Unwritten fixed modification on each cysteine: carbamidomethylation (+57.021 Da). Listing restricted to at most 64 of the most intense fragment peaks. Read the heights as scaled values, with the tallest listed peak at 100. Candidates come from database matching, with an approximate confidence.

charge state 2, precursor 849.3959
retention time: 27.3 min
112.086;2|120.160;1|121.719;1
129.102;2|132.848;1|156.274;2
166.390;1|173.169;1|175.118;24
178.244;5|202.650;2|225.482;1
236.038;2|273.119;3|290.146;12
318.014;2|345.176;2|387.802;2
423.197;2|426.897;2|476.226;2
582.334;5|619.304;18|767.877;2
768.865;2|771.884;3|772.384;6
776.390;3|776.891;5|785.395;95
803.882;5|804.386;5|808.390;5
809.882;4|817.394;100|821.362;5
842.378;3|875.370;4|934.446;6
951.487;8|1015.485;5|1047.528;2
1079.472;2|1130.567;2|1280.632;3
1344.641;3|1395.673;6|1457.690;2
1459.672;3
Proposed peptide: AM(ox)REM(ox)ILSDTVEDR (probable)
Modifications: oxidation on M2 and oxidation on M5
Chemical formula: C67H116N20O27S2
Precursor error: +0.7 ppm
Share of listed intensity explained: 48%
Backbone bonds with an ion: 6 of 13
Residues the ladder does not order: A1-M5, S8-D9, T10-E12
Fragment matches: {"175.12": "y1", "290.15": "y2", "619.30": "y5", "821.36": "y7", "934.45": "y8", "1047.53": "y9", "273.12": "y2-NH3", "1130.57": "y10-CH4SO", "1015.49": "b9-CH4SO", "1344.64": "b12-CH4SO", "1459.67": "b13-CH4SO", "817.39": "parent-CH4SO²⁺", "112.09": "imm(R-NH3)"}

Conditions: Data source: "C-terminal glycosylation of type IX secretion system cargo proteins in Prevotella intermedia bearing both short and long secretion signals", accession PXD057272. Sample species: Prevotella intermedia ATCC 25611 = DSM 20706. Digestion was done with trypsin. The peptides were measured on Orbitrap Fusion Lumos.